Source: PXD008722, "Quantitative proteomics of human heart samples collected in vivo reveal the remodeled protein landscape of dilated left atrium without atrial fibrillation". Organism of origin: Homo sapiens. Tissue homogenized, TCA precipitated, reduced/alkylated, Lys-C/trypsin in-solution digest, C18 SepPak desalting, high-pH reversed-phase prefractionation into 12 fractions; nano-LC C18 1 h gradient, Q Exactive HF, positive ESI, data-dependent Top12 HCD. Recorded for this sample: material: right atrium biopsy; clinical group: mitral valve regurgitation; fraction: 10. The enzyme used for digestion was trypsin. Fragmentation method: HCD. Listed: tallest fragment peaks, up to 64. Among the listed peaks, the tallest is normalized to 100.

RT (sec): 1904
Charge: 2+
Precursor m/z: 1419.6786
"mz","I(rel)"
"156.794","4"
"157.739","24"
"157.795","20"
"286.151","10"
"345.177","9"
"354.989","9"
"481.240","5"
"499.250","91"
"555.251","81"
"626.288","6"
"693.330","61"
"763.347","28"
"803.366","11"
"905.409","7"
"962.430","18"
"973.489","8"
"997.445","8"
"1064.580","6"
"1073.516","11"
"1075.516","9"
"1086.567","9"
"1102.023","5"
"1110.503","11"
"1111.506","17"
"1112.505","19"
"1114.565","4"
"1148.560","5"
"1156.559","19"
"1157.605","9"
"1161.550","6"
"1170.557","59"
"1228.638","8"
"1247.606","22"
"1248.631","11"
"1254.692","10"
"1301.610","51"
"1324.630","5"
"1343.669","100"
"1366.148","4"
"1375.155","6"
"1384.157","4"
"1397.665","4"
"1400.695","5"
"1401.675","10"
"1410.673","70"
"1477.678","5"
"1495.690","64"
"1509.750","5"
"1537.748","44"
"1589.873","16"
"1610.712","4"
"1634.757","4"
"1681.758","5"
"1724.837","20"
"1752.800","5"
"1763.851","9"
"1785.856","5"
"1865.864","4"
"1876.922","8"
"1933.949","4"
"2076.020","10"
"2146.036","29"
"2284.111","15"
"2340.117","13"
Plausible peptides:
* REGPDAHPILAADGHPELGPDGHPGPGTA (firm)
Share of listed intensity explained: 78%
Bond coverage: 20 of 28
Source protein: Integrin alpha-7 (ITGA7, Q13683)
Position in protein: 1153-1181
Stretches of unproven order: R1-E2, G3-D5, P8-I9, P16-E17, P20-D21, P24-G25, P26-G27
Labelled peaks:
286.151	b2
345.177	y4
481.240	y6-H2O
499.250	y6
555.251	b5
626.288	b6
693.330	y8
763.347	b7
905.409	y10
962.430	y11
973.489	b9
1073.516	b21++
1075.516	y12
1086.567	b10
1102.023	b22++
1157.605	b11
1161.550	b23-H2O++
1170.557	b23++
1228.638	b12
1301.610	y14
1324.630	b27++
1343.669	b13
1366.148	b28-H2O++
1375.155	b28++
1400.695	b14
1410.673	precursor-H2O++
1477.678	y16-H2O
1495.690	y16
1509.750	a15
1537.748	b15
1610.712	y17
1681.758	y18
1752.800	y19
1763.851	b17
1865.864	y20
1876.922	b18
1933.949	b19
2076.020	y22
2146.036	b21
2284.111	y24
2340.117	b23